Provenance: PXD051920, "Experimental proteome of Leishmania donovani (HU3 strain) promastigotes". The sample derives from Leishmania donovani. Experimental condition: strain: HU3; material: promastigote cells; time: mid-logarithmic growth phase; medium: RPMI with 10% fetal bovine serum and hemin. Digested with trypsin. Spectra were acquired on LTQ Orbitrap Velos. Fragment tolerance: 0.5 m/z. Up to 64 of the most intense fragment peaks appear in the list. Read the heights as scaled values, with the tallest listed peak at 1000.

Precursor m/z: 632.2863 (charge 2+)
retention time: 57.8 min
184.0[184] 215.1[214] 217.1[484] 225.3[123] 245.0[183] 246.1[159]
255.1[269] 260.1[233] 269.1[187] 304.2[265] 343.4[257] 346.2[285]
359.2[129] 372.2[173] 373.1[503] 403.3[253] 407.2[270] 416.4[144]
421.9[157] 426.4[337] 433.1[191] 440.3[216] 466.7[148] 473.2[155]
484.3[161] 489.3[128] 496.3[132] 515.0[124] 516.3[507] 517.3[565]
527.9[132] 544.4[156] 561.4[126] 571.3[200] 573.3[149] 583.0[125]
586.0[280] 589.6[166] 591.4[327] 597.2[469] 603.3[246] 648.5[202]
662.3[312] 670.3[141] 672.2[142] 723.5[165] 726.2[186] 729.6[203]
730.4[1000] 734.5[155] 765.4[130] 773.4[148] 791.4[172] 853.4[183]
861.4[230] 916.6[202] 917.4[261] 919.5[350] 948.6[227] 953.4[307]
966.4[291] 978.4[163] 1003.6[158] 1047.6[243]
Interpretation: SEEGMNVNVQ[Deamidated]R (0.90); alternatively SEEGMNVN[Deamidated]VQR (0.05)
The site of the modification is ambiguous.
Modified residues: deamidation on Q10 | Chemical formula: C49H82N16O21S | Monoisotopic mass: 1262.5561 Da | Precursor error: +1.5 ppm | Explained intensity: 25% | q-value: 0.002 | Order not fixed by the main ion series: S1-E2, G4-M5, N6-V7, N8-V9, Q10-R11
Identified fragments (best match):
| m/z | ion |
|---|---|
| 304.2 | y2 |
| 517.3 | y4 |
| 730.4 | y6 |
| 1047.6 | y9 |
| 217.1 | b2 |
| 346.2 | b3 |
| 516.3 | b5-H2O |
| 403.3 | y3 or b4 |
| 861.4 | b8 or y7 |